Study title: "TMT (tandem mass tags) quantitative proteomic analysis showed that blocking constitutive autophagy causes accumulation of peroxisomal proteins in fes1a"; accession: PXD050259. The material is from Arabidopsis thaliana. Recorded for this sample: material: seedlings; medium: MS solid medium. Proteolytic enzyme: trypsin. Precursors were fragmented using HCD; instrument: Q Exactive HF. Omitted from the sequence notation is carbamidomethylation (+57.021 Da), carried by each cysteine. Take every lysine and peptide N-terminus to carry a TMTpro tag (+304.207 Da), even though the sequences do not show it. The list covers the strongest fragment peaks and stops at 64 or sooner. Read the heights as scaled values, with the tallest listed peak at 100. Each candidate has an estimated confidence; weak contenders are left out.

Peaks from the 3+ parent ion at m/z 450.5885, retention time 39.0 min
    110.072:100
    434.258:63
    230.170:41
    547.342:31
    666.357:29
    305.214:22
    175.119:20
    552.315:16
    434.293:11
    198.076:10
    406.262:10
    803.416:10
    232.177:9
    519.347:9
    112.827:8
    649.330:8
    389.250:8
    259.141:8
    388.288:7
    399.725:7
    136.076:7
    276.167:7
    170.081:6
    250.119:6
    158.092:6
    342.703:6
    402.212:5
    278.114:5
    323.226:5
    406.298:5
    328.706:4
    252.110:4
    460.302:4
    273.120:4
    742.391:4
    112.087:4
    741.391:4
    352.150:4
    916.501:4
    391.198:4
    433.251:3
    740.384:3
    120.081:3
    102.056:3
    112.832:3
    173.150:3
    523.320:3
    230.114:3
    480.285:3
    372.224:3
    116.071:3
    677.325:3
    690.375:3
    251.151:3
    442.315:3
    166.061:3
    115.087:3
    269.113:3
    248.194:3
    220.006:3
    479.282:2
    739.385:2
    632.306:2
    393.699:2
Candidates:
#1 EIHNYLTR, 99%
Modifications: only the fixed ones; Elemental formula: C54[13C]7H97N15[15N]2O17; Precursor error: +0.9 ppm; Bonds covered: 7 of 7; Measured neutral mass: 1348.744 Da
Peak assignments:
Imm-E	102.056
Imm-H	110.072
Imm-R-NH3	112.087
Imm-Y	136.076
y1-NH3	158.092
y1	175.119
internal NY-CO	250.119
internal IH	251.151
internal HN	252.110
y2-NH3	259.141
y2	276.167
internal NY	278.114
cleaved tag	305.214
b3(2+)	342.703
y3-NH3	372.224
y3	389.250
internal NYL	391.198
y6-NH3(2+)	393.699
b4(2+)	399.725
y6(2+)	402.212
a1	406.262
b1	434.258
a2	519.347
b2	547.342
y4	552.315
y5-NH3	649.330
y5	666.357
y6	803.416
y7	916.501